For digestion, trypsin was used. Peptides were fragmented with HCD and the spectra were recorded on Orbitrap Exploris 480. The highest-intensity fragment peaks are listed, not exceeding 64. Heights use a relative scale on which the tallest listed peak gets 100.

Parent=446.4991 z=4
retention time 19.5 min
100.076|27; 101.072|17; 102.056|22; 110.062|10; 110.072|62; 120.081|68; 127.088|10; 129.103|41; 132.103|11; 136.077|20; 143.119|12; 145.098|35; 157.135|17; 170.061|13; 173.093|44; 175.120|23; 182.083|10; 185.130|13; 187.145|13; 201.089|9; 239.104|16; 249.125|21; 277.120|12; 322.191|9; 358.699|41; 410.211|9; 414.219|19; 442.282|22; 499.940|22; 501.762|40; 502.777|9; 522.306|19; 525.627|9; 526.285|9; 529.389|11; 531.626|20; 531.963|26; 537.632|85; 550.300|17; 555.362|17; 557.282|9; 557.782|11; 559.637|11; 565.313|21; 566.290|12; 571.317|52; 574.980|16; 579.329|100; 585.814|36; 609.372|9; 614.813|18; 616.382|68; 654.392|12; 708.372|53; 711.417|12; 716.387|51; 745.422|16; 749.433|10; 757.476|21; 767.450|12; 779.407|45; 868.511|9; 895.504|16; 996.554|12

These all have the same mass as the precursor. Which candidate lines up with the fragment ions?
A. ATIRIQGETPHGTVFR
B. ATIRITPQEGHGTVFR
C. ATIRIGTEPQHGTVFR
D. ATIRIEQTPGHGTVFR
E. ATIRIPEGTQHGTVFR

E, that is, ATIRIPEGTQHGTVFR. The number of matched b and y ions is 14 for A, 14 for B, 14 for C, 14 for D and 16 for E.

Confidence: secure
Peak assignments:
101.072 → immonium Q
102.056 → immonium E
110.072 → immonium H
120.081 → immonium F
145.098 → a2
173.093 → b2
175.120 → y1
322.191 → y2
358.699 → y6 2+
410.211 → y11 3+
414.219 → y7-NH3 2+
442.282 → b4
499.940 → y13 3+
501.762 → y9 2+
522.306 → y4
537.632 → y14 3+
555.362 → b5
557.282 → y10-H2O 2+
557.782 → y10-H2O 2+ isotope
566.290 → y10 2+
571.317 → y15 3+
579.329 → y5
614.813 → y11 2+
716.387 → y6